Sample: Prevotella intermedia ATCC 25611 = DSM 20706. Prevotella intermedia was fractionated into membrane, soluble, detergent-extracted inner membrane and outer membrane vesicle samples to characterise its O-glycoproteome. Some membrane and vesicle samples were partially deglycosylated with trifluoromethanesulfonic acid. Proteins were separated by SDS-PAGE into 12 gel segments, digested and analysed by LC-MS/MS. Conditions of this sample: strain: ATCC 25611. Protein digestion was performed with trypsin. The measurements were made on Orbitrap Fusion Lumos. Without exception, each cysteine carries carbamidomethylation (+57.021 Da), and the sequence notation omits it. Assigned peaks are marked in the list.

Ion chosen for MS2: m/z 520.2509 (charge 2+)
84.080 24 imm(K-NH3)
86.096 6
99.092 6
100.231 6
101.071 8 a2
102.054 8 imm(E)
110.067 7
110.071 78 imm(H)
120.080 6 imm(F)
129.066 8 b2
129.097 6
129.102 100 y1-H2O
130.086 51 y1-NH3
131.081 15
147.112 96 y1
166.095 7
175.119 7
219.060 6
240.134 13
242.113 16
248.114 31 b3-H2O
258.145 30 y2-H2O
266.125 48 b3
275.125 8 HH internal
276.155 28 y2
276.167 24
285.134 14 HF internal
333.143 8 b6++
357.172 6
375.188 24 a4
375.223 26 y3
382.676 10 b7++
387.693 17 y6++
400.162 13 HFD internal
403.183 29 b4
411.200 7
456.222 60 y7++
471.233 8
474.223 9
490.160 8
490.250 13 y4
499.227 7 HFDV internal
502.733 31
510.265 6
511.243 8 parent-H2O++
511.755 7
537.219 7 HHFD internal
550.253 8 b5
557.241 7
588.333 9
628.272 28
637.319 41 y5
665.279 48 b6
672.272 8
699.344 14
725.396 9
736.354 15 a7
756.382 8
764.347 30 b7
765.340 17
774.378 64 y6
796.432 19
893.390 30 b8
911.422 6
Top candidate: GAHHFDVEK
Assignment confidence: 0.99
Other possibilities: n/a
PTMs: none | Share of listed intensity explained: 75% | Source protein: Peptidase T (pepT, A0A2A6EH26) | Organism: Prevotella intermedia | Order not fixed by the main ion series: G1-A2